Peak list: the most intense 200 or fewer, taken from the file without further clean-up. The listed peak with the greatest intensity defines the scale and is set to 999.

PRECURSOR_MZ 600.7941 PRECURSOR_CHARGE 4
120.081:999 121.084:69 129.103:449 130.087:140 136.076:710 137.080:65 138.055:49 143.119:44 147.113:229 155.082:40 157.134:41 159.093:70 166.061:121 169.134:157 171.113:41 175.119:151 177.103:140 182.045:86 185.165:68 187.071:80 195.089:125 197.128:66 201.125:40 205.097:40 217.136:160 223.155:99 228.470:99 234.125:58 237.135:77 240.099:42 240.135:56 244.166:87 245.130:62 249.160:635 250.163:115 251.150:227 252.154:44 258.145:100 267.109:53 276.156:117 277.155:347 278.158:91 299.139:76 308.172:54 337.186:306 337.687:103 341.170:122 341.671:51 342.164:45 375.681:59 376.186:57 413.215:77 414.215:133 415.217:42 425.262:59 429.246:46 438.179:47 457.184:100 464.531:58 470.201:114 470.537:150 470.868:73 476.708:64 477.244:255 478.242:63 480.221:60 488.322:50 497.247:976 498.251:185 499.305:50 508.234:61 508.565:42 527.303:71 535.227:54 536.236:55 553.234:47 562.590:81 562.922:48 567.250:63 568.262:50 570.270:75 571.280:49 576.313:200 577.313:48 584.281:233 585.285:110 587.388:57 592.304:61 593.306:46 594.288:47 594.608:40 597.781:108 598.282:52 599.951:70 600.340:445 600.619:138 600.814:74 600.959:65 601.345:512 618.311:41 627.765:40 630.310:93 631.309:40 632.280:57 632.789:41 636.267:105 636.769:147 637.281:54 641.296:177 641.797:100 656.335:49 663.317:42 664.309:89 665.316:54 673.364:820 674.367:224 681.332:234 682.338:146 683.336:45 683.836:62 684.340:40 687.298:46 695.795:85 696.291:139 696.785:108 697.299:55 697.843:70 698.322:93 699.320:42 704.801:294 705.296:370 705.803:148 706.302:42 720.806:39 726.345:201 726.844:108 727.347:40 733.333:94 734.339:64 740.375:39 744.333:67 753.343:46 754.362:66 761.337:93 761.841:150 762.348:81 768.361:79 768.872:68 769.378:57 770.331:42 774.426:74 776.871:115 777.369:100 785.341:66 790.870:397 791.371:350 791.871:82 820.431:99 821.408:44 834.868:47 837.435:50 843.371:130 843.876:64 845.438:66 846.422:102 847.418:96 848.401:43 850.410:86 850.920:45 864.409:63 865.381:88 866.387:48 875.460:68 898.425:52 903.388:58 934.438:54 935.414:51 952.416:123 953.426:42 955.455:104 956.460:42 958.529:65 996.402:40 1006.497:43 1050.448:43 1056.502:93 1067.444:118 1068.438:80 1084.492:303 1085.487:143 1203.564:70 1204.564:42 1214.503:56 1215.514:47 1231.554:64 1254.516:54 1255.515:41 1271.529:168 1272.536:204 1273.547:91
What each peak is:
  175.119 y1 +R
  477.244 y4 +TNS
  576.313 y5 +V
  673.364 y6 +P
  337.186 y6++
  820.431 y7 +F
  1006.497 y9 +GE
  497.247 b5
  597.781 b11++
  641.296 b12++ +S
  697.843 b13++ +L
  726.345 b14++ +G
  790.870 b15++ +E
  864.409 b16++ +F
  656.335 y6-NH3
  480.221 b5-NH3
  240.135 int(SLG-H2O)
  258.145 int(SLG)
  120.081 imm(F)
  121.084 imm(F) M+1
  337.687 y6++ M+1
  478.242 y4 M+1
  498.251 b5 M+1
  577.313 y5 M+1
  598.282 b11++ M+1
  641.797 b12++ M+1
  674.367 y6 M+1
  726.844 b14++ M+1
  727.347 b14++ M+2
  791.371 b15++ M+1
  791.871 b15++ M+2
Leading candidate: RGAPDPRVDDDSLGEFPVTNSR
Est. probability: 90%
Alternative assignments: none in contention
Modified residues: none
Theoretical neutral mass: 2399.1466 Da
Mass error: +0.3 ppm
Explained intensity: 28%
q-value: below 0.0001
Precursor neutral mass: 2399.147 Da

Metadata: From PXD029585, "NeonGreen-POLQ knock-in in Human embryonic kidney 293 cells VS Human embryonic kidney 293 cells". Organism: Homo sapiens. The sample: strain: HEK-293T; material: nuclear extract; extract: mNeonGreen-Trap immunoprecipitation. Peptides were produced with trypsin as the protease. Recorded with HCD fragmentation (instrument: Orbitrap Exploris 480).